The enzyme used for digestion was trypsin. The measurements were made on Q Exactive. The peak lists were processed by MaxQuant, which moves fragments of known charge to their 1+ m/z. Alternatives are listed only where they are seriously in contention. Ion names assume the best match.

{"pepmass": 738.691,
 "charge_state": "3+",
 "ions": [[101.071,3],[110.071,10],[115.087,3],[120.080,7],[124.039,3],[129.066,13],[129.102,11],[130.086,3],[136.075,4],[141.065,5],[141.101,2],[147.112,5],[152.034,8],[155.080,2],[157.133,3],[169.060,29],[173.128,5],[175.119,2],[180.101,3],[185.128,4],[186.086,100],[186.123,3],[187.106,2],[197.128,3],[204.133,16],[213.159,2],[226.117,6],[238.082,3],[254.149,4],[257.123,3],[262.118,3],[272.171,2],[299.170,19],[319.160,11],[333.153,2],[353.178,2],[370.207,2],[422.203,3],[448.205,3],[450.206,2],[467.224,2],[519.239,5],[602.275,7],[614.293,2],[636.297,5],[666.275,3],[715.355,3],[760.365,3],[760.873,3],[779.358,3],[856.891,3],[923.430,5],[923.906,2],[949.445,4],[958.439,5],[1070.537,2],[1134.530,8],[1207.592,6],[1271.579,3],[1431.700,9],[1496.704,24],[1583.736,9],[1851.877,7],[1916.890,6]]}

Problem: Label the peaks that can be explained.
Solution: 147.112 is y1 | 204.133 is y2 | 319.160 is y3 | 448.205 is y4 | 519.239 is y5 | 666.275 is y6 | 779.358 is y7 | 1134.530 is y11 | 636.297 is y12^2 | 1496.704 is y14 | 1583.736 is y15 | 958.439 is y18^2 | 186.086 is b2 | 299.170 is b3 | 370.207 is b4 | 129.102 is y1-H2O | 130.086 is y1-NH3 | 186.123 is y2-H2O | 187.106 is y2-NH3 | 602.275 is y6-CH4SO | 715.355 is y7-CH4SO | 1070.537 is y11-CH4SO | 949.445 is y18-H2O^2 | 169.060 is b2-NH3 | 353.178 is b4-NH3 | 467.224 is b5-NH3 | 614.293 is b6-NH3 | 157.133 is int(IA-CO) | 185.128 is int(IA) | 226.117 is int(PQ) | 262.118 is int(NF) | 333.153 is int(ANF) | 450.206 is int(SPQH) | 101.071 is imm. Q | 110.071 is imm. H | 120.080 is imm. F

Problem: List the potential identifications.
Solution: GQIANFSPQHGQGIIM[+15.9949]AEDGK
Conf.: 0.99

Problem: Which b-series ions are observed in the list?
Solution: b2, b3 and b4.

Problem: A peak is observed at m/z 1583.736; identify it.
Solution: The peak at m/z 1583.736 comes from y15, that is, the last 15 residues (SPQHGQGIIMAEDGK), charge 1+.